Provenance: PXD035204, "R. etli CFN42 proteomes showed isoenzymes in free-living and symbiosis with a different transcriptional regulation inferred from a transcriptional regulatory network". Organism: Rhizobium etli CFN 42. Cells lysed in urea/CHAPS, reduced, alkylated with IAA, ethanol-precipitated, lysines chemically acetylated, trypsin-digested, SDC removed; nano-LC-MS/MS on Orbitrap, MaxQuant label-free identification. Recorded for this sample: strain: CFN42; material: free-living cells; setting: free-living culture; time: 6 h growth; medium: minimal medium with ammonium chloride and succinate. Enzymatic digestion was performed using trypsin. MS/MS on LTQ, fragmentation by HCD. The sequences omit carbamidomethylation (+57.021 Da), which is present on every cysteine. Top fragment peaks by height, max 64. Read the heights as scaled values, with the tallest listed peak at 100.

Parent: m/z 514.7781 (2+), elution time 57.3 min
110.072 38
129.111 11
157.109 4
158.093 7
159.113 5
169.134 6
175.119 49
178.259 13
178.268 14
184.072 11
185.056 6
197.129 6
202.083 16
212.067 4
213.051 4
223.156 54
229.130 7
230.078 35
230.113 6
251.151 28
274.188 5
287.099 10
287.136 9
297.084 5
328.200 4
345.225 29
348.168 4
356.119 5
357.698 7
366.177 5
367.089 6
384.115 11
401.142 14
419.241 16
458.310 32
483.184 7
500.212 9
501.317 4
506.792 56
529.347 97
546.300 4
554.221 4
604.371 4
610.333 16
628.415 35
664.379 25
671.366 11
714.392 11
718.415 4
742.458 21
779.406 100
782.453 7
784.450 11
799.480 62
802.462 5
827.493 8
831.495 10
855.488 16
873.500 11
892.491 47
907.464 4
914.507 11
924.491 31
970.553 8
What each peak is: y1 (175.119) | y2 (274.188) | y3 (345.225) | y4 (458.310) | y5 (529.347) | y6 (628.415) | y7 (742.458) | y8 (799.480) | y9 (914.507) | b2 (230.078) | b3 (287.099) | b4 (401.142) | b5 (500.212) | y1-H2O (157.109) | y1-NH3 (158.093) | y3-NH3 (328.200) | y8-NH3 (782.453) | b2-H2O (212.067) | b2-NH3 (213.051) | b4-NH3 (384.115) | b5-NH3 (483.184) | b6-NH3 (554.221) | a2 (202.083)
Likeliest peptide: NDGNVAIAVR 99%
Chemical formula: C42H73N15O15; Monoisotopic mass: 1027.5411 Da; Precursor mass error: +0.6 ppm; Bonds covered: 9 of 9; Protein match: Hypothetical conserved membrane protein (RHE_CH01840, Q2K953); Species: Rhizobium etli; Precursor neutral mass: 1027.542 Da
Apparently also in the isolation window: HIDYLVNR, charge 2, m/z 515.28; its peaks: b2 (251.151) | b3 (366.177) | y4 (501.317) | y5 (664.379) | y6 (779.406) | y7 (892.491)